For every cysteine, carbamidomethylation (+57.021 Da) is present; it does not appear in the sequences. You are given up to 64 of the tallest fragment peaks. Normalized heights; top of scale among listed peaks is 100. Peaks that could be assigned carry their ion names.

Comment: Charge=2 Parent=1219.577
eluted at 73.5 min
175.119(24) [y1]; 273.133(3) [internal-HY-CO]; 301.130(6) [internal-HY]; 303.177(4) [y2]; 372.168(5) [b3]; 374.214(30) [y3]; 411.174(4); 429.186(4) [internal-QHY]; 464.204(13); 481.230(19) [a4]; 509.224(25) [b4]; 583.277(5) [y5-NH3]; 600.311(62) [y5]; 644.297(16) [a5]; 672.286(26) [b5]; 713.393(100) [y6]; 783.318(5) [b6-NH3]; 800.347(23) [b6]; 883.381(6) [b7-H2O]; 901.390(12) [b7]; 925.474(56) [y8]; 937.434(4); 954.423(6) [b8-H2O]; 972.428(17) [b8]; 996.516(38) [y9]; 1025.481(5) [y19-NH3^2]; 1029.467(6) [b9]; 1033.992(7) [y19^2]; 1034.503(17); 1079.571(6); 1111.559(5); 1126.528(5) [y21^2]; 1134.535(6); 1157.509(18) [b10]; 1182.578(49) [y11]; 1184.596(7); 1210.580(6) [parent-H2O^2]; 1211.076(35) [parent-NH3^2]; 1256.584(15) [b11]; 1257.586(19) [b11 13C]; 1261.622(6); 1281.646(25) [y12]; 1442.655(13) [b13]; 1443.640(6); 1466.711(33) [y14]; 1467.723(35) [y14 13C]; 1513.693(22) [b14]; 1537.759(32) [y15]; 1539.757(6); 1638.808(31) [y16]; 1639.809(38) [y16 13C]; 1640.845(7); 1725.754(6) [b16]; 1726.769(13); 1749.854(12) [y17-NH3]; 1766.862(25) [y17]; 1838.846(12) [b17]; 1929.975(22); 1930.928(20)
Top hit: WGQHYQTAGQVGEAPDLPEAQR - 0.99
Modified residues: none; Elemental formula: C106H156N32O35; Calculated mass: 2437.1411 Da; Matched intensity: 87%; Cleavages seen: 17 of 21; Protein: Oligopeptide ABC transporter, periplasmic oligopeptide-binding protein (SPO0560, Q5LVY4); Precursor neutral mass: 2437.139 Da

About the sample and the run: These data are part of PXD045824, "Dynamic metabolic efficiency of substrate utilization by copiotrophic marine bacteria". Organisms in this study: Alteromonas macleodii and Ruegeria pomeroyi DSS-3. Recorded for this sample: strain: DSS-3; material: cells; medium: acetate. Proteins were proteolysed with trypsin. Instrument: Orbitrap Fusion.